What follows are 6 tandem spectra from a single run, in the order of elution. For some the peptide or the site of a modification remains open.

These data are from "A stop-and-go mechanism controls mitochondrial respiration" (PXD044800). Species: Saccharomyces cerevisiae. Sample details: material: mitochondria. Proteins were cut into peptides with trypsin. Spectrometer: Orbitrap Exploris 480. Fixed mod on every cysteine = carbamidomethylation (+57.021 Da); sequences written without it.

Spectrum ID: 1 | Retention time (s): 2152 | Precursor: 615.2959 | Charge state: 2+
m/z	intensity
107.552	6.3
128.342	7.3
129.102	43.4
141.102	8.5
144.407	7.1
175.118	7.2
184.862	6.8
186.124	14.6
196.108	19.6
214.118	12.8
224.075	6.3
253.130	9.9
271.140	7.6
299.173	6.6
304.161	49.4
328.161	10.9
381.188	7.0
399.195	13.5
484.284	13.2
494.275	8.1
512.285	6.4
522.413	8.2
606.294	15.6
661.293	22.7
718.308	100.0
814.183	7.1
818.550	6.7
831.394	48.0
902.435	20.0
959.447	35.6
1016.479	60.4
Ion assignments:
175.118: y1 +R
304.161: y2 +E
661.293: y6
718.308: y7 +G
831.394: y8 +L
902.435: y9 +A
959.447: y10 +G
1016.479: y11 +G
214.118: b2 +(fo)-GK
271.140: b3 +G
328.161: b4 +G
399.195: b5 +A
512.285: b6 +L
196.108: b2-H2O
253.130: b3-H2O
381.188: b5-H2O
494.275: b6-H2O
186.124: a2
484.284: a6
606.294: precursor-H2O^2
299.173: int. GGAL
Hits:
1. (fo)-GKGGALGGANDER: leaning
2. GK(fo)GGALGGANDER: doubtful
Same sequence; the site is what is uncertain.

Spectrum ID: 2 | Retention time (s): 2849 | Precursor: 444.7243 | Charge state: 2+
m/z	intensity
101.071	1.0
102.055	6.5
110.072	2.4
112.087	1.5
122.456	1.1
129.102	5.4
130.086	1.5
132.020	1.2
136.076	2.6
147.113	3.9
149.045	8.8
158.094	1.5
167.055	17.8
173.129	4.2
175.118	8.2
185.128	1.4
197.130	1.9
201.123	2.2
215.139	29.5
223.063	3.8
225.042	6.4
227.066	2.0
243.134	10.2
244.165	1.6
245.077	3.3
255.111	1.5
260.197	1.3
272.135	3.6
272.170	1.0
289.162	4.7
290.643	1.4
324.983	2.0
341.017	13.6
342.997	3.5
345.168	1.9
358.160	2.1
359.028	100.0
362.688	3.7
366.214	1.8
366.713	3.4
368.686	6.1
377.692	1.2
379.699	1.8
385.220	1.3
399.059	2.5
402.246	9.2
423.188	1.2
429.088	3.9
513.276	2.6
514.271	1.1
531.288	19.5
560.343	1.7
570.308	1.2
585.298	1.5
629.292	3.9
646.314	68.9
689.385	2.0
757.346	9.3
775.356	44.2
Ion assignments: none made
Hits: unknown

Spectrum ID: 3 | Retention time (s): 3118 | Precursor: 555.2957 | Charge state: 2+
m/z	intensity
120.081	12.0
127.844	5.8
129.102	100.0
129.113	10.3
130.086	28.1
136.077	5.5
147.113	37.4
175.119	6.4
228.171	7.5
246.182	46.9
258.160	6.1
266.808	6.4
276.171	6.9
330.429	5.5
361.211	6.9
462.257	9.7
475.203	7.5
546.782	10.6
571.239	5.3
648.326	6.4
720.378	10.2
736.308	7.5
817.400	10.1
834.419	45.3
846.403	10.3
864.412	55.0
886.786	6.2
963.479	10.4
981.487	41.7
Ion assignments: none made
Hits: unknown

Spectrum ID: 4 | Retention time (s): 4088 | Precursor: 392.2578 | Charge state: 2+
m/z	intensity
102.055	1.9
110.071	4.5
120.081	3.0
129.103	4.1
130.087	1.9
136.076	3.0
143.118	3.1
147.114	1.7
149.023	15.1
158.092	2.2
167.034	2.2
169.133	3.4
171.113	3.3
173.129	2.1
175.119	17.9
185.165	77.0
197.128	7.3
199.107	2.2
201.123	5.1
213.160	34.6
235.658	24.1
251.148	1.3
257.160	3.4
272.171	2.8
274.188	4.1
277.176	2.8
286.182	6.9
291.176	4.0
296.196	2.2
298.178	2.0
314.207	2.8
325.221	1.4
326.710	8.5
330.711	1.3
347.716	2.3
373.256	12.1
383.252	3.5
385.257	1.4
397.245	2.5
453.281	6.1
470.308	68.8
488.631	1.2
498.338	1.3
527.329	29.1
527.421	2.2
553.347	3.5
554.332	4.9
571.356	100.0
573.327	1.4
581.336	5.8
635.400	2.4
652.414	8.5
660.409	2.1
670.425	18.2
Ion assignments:
175.119: y1 +R
274.188: y2 +V
373.256: y3 +V
470.308: y4 +P
235.658: y4^2
571.356: y5 +T
286.182: y5^2
670.425: y6 +V
213.160: b2 +LV
314.207: b3 +T
158.092: y1-NH3
257.160: y2-NH3
453.281: y4-NH3
553.347: y5-H2O
554.332: y5-NH3
277.176: y5-H2O^2
652.414: y6-H2O
326.710: y6-H2O^2
296.196: b3-H2O
185.165: a2
383.252: precursor-H2O^2
169.133: int. PV-CO
171.113: int. TP-CO
173.129: int. VT-CO
197.128: int. PV
199.107: int. TP
201.123: int. VT
298.178: int. VTP
397.245: int. VTPV
Hits:
1. LVTPVVR: confident
Modifications: none | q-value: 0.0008

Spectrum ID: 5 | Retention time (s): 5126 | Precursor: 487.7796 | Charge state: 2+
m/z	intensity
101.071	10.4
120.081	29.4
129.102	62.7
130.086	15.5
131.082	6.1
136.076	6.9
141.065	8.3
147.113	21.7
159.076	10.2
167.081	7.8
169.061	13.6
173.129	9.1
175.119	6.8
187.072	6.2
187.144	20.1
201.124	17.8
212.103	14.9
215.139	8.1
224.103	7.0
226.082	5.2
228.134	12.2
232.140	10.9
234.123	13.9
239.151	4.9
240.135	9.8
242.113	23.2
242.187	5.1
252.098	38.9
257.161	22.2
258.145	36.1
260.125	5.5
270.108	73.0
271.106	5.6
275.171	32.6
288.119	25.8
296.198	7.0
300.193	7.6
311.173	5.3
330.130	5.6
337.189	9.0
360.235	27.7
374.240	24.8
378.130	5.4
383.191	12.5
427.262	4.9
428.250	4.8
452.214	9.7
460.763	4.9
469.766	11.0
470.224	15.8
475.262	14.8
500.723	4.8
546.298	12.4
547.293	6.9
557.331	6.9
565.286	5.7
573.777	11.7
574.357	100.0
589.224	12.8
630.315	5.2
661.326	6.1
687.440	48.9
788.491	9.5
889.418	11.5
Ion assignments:
147.113: y1 +K
275.171: y2 +Q
374.240: y3 +V
574.357: y5 +SL
687.440: y6 +L
788.491: y7 +T
187.072: b2 +(fo)-GT
288.119: b3 +T
129.102: y1-H2O
130.086: y1-NH3
257.161: y2-H2O
258.145: y2-NH3
557.331: y5-NH3
169.061: b2-H2O
270.108: b3-H2O
383.191: b4-H2O
470.224: b5-H2O
159.076: a2
260.125: a3
173.129: int. LS-CO
187.144: int. TL-CO
201.124: int. LS
215.139: int. TL
228.134: int. VQ
300.193: int. SLV
428.250: int. SLVQ
101.071: Imm-Q
Hits:
1. (fo)-GTTLSLVQK: fairly confident
Modifications: formylation on the N-terminus | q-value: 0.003

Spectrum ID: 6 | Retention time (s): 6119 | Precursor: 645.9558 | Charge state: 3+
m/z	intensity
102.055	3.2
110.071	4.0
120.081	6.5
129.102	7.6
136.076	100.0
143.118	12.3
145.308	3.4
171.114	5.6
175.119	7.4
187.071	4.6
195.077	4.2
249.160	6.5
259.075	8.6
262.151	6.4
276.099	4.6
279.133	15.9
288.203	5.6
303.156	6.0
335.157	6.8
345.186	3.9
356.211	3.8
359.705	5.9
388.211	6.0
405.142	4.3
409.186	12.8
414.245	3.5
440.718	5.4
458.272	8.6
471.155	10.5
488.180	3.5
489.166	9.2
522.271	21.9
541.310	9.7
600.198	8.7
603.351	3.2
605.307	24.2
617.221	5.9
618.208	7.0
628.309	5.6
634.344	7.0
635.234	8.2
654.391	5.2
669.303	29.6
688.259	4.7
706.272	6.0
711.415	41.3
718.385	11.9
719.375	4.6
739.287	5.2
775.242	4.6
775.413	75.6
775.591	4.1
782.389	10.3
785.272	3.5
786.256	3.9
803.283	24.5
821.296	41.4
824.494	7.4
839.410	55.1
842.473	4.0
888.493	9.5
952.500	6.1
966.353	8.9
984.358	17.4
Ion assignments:
175.119: y1 +R
262.151: y2 +S
669.303: y5 +M(diox)IM
335.157: y5^2
782.389: y6 +L
839.410: y7 +G
952.500: y8 +I
276.099: b2 +QM(ox)
405.142: b3 +E
635.234: b5 +TE
706.272: b6 +A
821.296: b7 +D
984.358: b8 +Y
259.075: b2-NH3
488.180: b4-H2O
489.166: b4-NH3
617.221: b5-H2O
618.208: b5-NH3
688.259: b6-H2O
803.283: b7-H2O
966.353: b8-H2O
143.118: int. IG-CO
171.114: int. IG
187.071: int. AD
102.055: Imm-E
136.076: Imm-Y
Hits:
1. QM(ox)ETEADYIGLM(diox)IMSR: tentative
2. QM(ox)ETEADYIGLMIM(diox)SR: tentative
Same sequence; the site is what is uncertain.